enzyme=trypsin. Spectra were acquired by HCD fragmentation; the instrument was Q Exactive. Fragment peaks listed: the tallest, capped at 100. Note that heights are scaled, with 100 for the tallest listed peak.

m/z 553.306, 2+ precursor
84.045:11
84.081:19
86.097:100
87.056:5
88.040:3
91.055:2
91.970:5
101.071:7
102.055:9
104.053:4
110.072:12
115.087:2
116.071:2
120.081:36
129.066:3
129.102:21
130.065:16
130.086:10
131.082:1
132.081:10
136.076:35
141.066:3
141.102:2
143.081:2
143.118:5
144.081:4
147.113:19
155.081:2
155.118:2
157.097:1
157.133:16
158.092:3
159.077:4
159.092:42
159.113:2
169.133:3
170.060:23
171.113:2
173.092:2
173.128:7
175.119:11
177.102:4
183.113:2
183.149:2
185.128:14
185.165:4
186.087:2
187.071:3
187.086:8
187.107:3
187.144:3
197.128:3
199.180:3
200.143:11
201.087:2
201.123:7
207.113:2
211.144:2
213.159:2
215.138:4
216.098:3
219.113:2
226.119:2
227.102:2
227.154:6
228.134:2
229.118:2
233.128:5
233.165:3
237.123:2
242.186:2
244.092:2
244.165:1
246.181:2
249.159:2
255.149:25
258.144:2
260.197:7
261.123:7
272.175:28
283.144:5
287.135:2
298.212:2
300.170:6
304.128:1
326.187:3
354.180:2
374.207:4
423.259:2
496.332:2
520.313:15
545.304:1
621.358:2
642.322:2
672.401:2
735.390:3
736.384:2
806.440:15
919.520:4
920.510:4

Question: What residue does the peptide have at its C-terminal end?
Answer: The residue is lysine (K).

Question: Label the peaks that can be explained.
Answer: {"147.113": "y1", "260.197": "y2", "423.259": "y3", "520.313": "y4", "621.358": "y5", "806.440": "y7", "919.520": "y8", "300.170": "b2", "129.102": "y1-H2O", "130.086": "y1-NH3", "242.186": "y2-H2O", "272.175": "a2", "287.135": "int(ANT)", "374.207": "int(PYL)", "84.081": "imm(K-NH3)", "86.097": "imm(L/I)", "87.056": "imm(N)", "136.076": "imm(Y)", "159.092": "imm(W)"}

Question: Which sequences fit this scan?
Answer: WLANTPYLK - high, 99%

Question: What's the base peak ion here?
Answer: The ion at m/z 86.097 is imm(L/I), corresponding to the immonium ion of leucine or isoleucine.

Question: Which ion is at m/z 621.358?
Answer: Peak at m/z 621.358, assigned y5: the last 5 residues (TPYLK), charge 1+.

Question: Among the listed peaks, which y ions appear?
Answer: y1, y2, y3, y4, y5, y7 and y8.